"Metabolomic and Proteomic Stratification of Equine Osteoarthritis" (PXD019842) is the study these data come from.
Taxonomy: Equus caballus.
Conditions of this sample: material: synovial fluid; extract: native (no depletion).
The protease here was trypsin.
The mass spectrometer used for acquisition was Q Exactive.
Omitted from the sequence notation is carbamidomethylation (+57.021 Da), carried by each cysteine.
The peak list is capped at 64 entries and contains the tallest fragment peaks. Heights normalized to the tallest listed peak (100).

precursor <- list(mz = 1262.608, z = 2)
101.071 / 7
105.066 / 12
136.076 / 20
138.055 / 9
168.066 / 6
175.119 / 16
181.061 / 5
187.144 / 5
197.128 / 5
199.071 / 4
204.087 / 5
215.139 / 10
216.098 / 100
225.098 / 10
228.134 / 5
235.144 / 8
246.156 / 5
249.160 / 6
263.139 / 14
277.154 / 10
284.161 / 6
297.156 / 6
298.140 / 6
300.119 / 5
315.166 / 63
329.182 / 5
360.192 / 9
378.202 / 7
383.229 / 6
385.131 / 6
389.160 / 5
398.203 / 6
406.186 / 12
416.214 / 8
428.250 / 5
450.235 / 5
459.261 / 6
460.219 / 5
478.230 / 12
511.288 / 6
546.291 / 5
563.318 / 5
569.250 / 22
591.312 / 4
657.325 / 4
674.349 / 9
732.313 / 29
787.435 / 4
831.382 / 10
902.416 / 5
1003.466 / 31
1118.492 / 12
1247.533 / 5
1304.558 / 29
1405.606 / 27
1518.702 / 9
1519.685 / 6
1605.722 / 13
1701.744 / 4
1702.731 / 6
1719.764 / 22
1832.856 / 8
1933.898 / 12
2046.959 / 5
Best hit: SQVYLTLNSLTGEDTAVYYCAR
Estimated confidence: 0.99
Chemical formula: C110H170N28O38S
Calculated mass: 2523.1952 Da
Source protein: Ig mu chain C region (IGHM, A0A3Q2H908)
Position in protein: 95-116
Measured neutral mass: 2523.201 Da
Residues whose order the peaks leave open: S1-Q2
Labelled peaks: 175.119 (y1); 246.156 (y2); 406.186 (y3); 569.250 (y4); 732.313 (y5); 831.382 (y6); 902.416 (y7); 1003.466 (y8); 1118.492 (y9); 1247.533 (y10); 1304.558 (y11); 1405.606 (y12); 1518.702 (y13); 1605.722 (y14); 1719.764 (y15); 1832.856 (y16); 1933.898 (y17); 216.098 (b2); 315.166 (b3); 478.230 (b4); 591.312 (b5); 389.160 (y3-NH3); 1701.744 (y15-H2O); 1702.731 (y15-NH3); 199.071 (b2-NH3); 297.156 (b3-H2O); 298.140 (b3-NH3); 460.219 (b4-H2O); 674.349 (b6-H2O); 787.435 (b7-H2O); 450.235 (a4); 563.318 (a5); 187.144 (internal LT-CO); 197.128 (internal LT-H2O); 215.139 (internal LT); 228.134 (internal QV); 235.144 (internal VY-CO); 249.160 (internal YL-CO); 263.139 (internal VY); 277.154 (internal YL); 329.182 (internal TLN); 360.192 (internal YLT-H2O); 378.202 (internal YLT); 416.214 (internal TLNS); 428.250 (internal LNSL); 101.071 (Q immonium); 136.076 (Y immonium)